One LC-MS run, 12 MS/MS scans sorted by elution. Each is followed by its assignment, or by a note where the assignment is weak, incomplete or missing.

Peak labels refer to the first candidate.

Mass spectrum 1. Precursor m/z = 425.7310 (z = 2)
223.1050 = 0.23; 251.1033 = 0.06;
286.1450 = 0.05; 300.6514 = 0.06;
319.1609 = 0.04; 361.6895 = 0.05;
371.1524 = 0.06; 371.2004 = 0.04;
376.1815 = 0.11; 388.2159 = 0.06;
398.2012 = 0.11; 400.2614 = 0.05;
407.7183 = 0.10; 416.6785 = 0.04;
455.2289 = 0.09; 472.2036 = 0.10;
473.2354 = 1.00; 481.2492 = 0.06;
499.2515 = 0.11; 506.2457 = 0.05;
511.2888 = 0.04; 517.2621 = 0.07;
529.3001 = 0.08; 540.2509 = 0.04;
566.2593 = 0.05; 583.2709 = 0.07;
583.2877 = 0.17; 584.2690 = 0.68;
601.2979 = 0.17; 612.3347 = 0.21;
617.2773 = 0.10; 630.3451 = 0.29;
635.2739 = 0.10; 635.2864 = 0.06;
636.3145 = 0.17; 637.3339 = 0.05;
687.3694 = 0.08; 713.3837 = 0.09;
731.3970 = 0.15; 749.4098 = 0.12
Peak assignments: 400.2614 b(4), 511.2888 b(5)-H2O, 529.3001 b(5), 612.3347 b(6)-H2O, 630.3451 b(6), 636.3145 y(6), 713.3837 b(7)-H2O, 731.3970 b(7), 749.4098 y(7)
Best match: TLKGETTT (0.99)
Elemental formula: C35H63N9O15
Precursor mass error: +3.6 ppm
Organism: Streptococcus sp.
Neutral mass: 849.447 Da
Order not fixed by the main ion series: K3-G4

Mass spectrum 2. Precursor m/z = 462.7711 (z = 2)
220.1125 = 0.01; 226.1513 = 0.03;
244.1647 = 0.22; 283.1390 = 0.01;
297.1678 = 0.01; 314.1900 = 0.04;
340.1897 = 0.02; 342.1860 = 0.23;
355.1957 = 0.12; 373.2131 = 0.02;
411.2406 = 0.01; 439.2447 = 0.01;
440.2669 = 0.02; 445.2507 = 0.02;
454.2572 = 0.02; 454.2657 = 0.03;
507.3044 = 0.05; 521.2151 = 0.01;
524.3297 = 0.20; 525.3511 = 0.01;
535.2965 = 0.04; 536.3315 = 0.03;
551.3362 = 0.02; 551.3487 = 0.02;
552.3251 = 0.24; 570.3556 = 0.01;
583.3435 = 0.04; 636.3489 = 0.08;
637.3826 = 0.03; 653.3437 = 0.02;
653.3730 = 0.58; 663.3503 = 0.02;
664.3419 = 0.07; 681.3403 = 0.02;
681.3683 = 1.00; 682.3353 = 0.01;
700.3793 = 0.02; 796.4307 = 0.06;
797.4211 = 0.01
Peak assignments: 244.1647 y(2), 283.1390 int. GQP, 314.1900 a(3), 342.1860 b(3), 355.1957 y(3)-H2O, 373.2131 y(3), 439.2447 b(4), 454.2572 precursor-NH3++, 524.3297 a(5), 535.2965 b(5)-NH3, 552.3251 b(5), 583.3435 y(5), 653.3730 a(6), 663.3503 b(6)-H2O, 664.3419 b(6)-NH3, 681.3683 b(6)
Best match: RGQPLEPK (0.95)
Elemental formula: C40H69N13O12
Precursor mass error: +9.5 ppm
Neutral mass: 923.528 Da
Order not fixed by the main ion series: R1-Q3, P7-K8

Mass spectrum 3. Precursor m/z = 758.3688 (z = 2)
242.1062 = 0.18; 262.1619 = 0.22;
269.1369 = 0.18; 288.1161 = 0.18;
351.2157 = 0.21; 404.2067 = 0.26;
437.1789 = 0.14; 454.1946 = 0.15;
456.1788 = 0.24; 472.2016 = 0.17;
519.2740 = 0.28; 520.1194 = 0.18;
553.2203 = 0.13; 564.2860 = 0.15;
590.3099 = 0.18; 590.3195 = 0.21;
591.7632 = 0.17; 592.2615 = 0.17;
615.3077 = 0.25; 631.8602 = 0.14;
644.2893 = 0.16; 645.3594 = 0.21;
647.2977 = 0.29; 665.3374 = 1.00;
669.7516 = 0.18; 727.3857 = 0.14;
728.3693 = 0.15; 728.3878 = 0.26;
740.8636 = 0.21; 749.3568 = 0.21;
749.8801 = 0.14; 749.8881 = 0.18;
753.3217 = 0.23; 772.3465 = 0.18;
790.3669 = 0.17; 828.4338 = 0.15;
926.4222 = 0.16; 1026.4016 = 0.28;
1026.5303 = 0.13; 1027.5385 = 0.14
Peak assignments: 288.1161 b(3), 472.2016 b(5)-H2O, 519.2740 y(5), 564.2860 y(11)++, 590.3099 y(6), 665.3374 y(13)++, 727.3857 y(7), 749.3568 precursor-H2O++, 926.4222 b(9), 1026.5303 y(10), 1027.5385 y(10) M+1
Best match: GETTTEAVHAATAEK (0.75)
Neutral mass: 1514.723 Da

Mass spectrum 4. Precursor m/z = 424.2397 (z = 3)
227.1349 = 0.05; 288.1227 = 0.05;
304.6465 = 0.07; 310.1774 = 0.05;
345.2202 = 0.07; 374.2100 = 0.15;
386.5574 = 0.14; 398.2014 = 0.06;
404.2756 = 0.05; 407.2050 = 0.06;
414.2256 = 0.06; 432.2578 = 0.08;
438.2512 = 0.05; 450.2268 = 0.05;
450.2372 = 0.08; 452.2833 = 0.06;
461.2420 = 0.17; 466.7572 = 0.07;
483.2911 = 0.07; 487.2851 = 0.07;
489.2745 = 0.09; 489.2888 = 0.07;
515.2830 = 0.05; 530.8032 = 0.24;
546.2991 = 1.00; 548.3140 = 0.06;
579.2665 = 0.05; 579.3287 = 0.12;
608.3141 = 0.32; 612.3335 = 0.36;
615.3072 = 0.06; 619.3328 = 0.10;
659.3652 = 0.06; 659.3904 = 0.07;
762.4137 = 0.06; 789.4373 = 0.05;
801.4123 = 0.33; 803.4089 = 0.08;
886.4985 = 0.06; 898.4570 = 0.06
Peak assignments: 345.2202 y(3), 432.2578 y(4), 483.2911 b(5), 489.2745 y(5), 546.2991 y(6), 548.3140 y(11)-NH3++, 612.3335 b(6), 659.3904 y(7)
Best match: TGKPVEIGGSLGR (0.99)
Elemental formula: C54H95N17O18
Precursor mass error: -5.4 ppm
Organism: Candidatus Lokiarchaeum
Neutral mass: 1269.697 Da
Order not fixed by the main ion series: T1-V5, L11-R13

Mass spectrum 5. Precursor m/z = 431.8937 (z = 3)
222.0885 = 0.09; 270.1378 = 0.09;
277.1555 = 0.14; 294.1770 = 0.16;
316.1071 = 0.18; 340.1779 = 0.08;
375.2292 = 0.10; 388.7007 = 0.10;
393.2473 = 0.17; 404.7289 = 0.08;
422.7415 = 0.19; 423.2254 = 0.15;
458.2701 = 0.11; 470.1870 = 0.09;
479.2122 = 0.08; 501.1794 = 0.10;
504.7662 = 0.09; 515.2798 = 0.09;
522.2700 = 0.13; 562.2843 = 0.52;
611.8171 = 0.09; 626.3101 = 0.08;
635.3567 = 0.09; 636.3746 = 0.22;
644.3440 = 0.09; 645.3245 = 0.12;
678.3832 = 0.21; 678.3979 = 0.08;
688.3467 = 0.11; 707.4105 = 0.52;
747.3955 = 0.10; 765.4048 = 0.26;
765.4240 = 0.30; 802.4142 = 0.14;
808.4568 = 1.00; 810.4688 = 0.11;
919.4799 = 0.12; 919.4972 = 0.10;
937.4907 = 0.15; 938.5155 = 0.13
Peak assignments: 277.1555 y(2)-NH3, 294.1770 y(2), 404.7289 y(7)++, 504.7662 y(9)++, 562.2843 y(10)++, 611.8171 y(11)++, 636.3746 y(5), 707.4105 y(6), 808.4568 y(7), 919.4799 y(8)-H2O, 937.4907 y(8)
Best match: AVDAETAEK(me)AFK (0.45); alternatively AVDAETAE(me)KAFK (0.40)
Organism: Streptococcus sp.
Neutral mass: 1292.659 Da

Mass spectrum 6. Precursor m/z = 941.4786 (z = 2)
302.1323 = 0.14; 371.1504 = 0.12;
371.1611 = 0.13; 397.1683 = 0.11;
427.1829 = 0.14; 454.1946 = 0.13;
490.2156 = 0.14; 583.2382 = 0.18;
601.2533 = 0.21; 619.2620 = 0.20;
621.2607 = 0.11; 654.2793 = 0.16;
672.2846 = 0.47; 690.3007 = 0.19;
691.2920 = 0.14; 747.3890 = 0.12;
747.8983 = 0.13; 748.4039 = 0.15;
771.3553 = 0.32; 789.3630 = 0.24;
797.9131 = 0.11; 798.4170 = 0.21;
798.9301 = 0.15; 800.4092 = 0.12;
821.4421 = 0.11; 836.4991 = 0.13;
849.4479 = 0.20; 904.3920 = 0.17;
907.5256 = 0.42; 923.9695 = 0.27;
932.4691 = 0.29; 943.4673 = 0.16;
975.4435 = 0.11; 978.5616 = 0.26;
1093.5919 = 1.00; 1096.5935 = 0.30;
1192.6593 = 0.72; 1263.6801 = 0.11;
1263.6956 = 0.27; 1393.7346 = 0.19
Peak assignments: 371.1611 b(4)-H2O, 490.2156 b(5), 601.2533 b(6)-H2O, 619.2620 b(6), 672.2846 b(7)-H2O, 690.3007 b(7), 747.3890 y(14)++, 771.3553 b(8)-H2O, 789.3630 b(8), 797.9131 y(15)++, 836.4991 y(7), 904.3920 b(9), 907.5256 y(8), 932.4691 precursor-H2O++, 978.5616 y(9), 1093.5919 y(10), 1192.6593 y(11), 1263.6956 y(12)
Best match: GETTTEAVDAATAEK(me)VFK (0.45); alternatively GETTTEAVDAATAE(me)KVFK (0.35)
Neutral mass: 1880.943 Da

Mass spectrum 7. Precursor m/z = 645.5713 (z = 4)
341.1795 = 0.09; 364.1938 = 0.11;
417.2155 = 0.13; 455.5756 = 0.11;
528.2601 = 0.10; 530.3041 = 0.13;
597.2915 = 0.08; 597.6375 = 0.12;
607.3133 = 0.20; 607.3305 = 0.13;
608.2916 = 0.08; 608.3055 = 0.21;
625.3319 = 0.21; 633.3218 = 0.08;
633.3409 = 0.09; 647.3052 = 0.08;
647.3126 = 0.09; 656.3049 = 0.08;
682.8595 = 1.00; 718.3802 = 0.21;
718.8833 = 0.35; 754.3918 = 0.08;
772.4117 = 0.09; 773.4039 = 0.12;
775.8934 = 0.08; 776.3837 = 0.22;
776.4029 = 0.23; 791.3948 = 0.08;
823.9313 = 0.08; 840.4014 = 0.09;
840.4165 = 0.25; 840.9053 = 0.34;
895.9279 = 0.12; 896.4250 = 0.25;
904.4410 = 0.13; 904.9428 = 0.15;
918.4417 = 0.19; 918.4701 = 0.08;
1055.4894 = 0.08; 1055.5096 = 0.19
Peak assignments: none made
Best match: no peptide assigned
Neutral mass: 2578.256 Da

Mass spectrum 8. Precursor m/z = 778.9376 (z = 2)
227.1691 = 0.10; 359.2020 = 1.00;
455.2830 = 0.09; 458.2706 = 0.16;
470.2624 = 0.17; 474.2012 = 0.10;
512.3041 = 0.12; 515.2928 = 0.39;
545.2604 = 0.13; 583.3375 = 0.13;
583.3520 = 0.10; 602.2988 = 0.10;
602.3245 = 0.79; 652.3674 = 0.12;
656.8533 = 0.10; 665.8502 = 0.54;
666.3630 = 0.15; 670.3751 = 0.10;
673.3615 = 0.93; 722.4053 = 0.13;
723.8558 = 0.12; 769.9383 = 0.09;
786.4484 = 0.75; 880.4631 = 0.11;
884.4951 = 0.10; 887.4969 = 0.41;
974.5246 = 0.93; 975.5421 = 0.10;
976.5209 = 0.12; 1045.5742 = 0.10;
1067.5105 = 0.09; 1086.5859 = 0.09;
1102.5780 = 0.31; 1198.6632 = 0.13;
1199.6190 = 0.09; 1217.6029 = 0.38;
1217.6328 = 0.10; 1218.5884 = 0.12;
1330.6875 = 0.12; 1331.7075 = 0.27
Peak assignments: 512.3041 b(5), 583.3520 b(6), 652.3674 b(7)-H2O, 670.3751 b(7)
Best match: DIGILASKDPVALDK at M+2 (0.25)
Neutral mass: 1555.861 Da (M+2 peak)

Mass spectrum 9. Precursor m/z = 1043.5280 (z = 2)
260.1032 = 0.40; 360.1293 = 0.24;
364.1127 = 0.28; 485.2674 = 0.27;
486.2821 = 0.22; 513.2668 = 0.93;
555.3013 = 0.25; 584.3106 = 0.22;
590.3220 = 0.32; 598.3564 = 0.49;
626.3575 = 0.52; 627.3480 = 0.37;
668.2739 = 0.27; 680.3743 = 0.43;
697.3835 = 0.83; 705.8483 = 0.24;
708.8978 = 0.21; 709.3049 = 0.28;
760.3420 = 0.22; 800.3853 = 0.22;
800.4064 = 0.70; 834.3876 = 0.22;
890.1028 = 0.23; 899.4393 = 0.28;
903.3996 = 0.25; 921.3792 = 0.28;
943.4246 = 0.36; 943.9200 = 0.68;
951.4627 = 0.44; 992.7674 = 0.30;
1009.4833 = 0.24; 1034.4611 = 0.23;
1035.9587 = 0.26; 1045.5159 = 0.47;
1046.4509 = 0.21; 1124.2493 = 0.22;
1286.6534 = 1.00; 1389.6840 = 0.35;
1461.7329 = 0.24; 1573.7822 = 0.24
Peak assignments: 513.2668 b(6), 590.3220 y(5), 598.3564 a(7), 626.3575 b(7), 697.3835 b(8), 800.4064 b(9), 951.4627 y(19)++, 1286.6534 y(12), 1389.6840 y(13), 1573.7822 y(15)
Best match: ALGGDVIACPADVTNVEQVSK (0.80)
Neutral mass: 2085.041 Da

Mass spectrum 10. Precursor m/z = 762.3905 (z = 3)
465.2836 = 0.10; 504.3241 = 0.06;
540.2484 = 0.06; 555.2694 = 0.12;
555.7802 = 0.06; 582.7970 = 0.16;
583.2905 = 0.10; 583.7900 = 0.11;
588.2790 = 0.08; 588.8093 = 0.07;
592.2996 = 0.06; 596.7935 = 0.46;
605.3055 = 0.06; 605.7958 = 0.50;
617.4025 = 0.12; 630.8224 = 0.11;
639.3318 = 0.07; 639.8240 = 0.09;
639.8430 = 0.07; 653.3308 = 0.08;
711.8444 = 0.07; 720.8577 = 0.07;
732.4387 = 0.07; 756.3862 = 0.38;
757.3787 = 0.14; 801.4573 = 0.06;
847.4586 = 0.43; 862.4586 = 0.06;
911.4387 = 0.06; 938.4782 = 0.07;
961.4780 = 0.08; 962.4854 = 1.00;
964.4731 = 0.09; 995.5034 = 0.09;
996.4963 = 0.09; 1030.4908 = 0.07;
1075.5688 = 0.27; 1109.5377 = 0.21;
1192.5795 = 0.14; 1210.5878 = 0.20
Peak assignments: 465.2836 b(4), 596.7935 b(11)-NH3++, 605.3055 b(11)++, 756.3862 precursor-H2O+++, 862.4586 y(7), 1192.5795 b(11)-NH3
Best match: IITHPNFNGNTVDNDIM(ox)LIK (0.25); alternatively IITHP(ox)NFNGNTVDNDIMLIK (0.15)
Neutral mass: 2284.150 Da

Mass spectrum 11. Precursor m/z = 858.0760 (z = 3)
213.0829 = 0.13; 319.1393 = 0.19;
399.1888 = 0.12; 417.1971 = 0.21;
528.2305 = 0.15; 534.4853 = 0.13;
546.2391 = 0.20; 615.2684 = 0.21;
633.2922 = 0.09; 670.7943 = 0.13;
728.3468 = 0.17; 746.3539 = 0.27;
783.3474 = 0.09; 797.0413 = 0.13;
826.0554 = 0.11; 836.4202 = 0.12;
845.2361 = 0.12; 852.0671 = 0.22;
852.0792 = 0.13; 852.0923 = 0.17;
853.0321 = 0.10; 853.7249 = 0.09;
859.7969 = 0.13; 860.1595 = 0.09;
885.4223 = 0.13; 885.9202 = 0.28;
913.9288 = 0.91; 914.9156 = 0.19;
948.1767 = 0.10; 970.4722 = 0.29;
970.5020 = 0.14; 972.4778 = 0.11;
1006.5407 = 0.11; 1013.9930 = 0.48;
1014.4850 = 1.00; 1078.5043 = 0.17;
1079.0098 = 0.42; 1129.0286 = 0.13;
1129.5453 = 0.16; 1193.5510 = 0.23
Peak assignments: 399.1888 y(9)++, 417.1971 b(4), 528.2305 b(5)-H2O, 546.2391 b(5), 728.3468 b(7)-H2O, 746.3539 b(7), 852.0671 precursor-H2O+++, 885.4223 y(19)++, 913.9288 y(20)++, 970.4722 y(21)++, 1013.9930 y(22)++, 1078.5043 y(23)++, 1079.0098 y(23)++ M+1, 1129.0286 y(24)++, 1193.5510 y(25)++
Best match: VSETESIGGFILTHSCGGGTGSGFGSK (0.90)
Elemental formula: C109H170N30O40S
Precursor mass error: +5.8 ppm
Organism: Candidatus Lokiarchaeum
Neutral mass: 2571.206 Da
Order not fixed by the main ion series: V1-S2, G9-G18, G19-K27

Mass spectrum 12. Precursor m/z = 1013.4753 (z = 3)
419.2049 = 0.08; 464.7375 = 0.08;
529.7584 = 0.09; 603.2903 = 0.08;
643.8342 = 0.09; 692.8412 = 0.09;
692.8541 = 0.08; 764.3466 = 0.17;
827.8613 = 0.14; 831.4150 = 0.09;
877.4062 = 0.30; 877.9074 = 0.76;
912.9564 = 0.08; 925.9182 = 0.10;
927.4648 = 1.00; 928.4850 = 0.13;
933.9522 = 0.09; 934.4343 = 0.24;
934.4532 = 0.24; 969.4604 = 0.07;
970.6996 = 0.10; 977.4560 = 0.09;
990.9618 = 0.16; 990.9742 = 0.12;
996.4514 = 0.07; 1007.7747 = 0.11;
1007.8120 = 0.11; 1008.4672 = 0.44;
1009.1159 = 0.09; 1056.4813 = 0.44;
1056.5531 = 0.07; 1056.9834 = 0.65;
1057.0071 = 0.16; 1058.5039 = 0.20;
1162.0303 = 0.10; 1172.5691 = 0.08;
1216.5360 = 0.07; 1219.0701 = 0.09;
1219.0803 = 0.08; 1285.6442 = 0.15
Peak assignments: none made
Best match: no reliable match
Neutral mass: 3037.404 Da

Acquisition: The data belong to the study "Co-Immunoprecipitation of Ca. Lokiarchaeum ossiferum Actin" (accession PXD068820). This sample is of Candidatus Lokiarchaeum ossiferum origin. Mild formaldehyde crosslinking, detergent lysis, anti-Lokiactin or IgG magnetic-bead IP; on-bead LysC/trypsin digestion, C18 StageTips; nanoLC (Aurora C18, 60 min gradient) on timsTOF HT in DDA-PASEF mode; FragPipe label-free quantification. Proteins were proteolysed with trypsin. Note that the instrument was timsTOF HT.